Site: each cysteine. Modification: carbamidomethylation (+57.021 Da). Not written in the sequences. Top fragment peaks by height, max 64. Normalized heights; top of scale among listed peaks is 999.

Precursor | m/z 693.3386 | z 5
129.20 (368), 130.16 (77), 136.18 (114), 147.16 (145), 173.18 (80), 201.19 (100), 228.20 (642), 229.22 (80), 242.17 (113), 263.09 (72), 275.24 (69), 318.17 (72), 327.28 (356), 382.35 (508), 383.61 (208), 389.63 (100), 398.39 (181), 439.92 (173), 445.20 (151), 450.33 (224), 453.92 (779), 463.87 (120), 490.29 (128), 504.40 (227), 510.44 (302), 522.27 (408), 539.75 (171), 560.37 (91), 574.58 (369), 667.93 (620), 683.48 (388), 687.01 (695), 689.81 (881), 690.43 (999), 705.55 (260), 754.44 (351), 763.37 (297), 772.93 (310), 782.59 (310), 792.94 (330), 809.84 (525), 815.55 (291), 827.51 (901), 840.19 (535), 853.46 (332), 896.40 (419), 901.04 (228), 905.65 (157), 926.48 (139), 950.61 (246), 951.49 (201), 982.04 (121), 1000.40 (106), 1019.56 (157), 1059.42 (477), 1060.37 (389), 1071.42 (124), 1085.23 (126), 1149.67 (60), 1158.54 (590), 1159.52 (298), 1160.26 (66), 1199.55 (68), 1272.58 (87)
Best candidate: ASTRPQHQIQFDEDMDSSLKQEKPTDFRK
Confidence: high
Formula: C147H232N44O51S | Monoisotopic mass: 3461.6634 Da | Explained intensity: 45% | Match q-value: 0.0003 | Organism: Mus musculus | Order not shown by the fragments: A1-H7, F11-D12, E13-D14, S17-K23, P24-D26, F27-R28
Peak annotations:
mz,ion
827.51,b14²⁺
689.81,prec-H2O⁵⁺
453.92,b8²⁺
1158.54,y19²⁺ or b20²⁺
840.19,y14²⁺
382.35,y6²⁺
574.58,b10²⁺
129.20,y1-H2O
853.46,y21³⁺
772.93,y19³⁺
782.59,y13²⁺
510.44,b9²⁺
763.37,y6
705.55,b12²⁺
950.61,b16²⁺
901.04,b23³⁺
450.33,y3
905.65,y15²⁺
1019.56,b9
147.16,y1
1085.23,y18²⁺ or b19-H2O²⁺
242.17,b3-H2O
389.63,b7²⁺
560.37,y14³⁺

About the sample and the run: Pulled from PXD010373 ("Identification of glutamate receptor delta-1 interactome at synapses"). The biological source of the sample is Mus musculus. Cleavage enzyme: trypsin. MS instrument: Orbitrap Fusion Lumos | fragmentation: HCD. Fragment masses are of low resolution, good to about 0.5 m/z.